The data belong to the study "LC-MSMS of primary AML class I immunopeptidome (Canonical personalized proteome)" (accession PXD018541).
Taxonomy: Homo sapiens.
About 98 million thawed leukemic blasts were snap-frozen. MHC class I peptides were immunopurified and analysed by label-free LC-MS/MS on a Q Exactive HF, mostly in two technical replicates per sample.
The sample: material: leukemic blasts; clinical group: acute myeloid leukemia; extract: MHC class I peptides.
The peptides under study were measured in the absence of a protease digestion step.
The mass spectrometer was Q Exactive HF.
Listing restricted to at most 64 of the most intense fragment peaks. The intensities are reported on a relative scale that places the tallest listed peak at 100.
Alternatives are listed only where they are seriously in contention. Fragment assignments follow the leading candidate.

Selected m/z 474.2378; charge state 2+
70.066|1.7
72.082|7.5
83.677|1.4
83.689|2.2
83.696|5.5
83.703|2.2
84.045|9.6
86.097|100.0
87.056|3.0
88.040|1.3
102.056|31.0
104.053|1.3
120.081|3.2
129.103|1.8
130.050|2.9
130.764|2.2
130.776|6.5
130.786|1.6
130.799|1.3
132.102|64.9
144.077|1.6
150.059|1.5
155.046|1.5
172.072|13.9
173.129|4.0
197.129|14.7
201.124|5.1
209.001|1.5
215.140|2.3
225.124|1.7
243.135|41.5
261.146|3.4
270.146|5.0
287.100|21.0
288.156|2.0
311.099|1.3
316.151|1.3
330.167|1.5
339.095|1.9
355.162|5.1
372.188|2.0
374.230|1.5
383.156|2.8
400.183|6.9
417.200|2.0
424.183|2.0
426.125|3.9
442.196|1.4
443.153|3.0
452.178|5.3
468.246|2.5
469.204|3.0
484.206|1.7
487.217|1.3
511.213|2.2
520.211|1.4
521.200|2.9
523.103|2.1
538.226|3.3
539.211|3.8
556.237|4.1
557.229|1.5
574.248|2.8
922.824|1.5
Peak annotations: {"immonium E-H2O": 84.045, "immonium L/I": 86.097, "a1+": 87.056, "immonium D": 88.040, "immonium E": 102.056, "y1+": 132.102, "a2+": 144.077, "b2-NH3+": 155.046, "b2+": 172.072, "IS-CO internal": 173.129, "IS internal": 201.124, "y2-H2O+": 243.135, "y2+": 261.146, "ISS-H2O internal": 270.146, "b3+": 287.100, "ISS internal": 288.156, "DIS internal": 316.151, "SLE internal": 330.167, "a4+": 372.188, "y3+": 374.230, "b4-NH3+": 383.156, "b4+": 400.183, "SSLE internal": 417.200, "b5-H2O+": 469.204, "b5+": 487.217, "b6-H2O+": 556.237, "b6+": 574.248}
Sequence: NGDISSLEL [near certain, 99%]
Matched intensity: 75% | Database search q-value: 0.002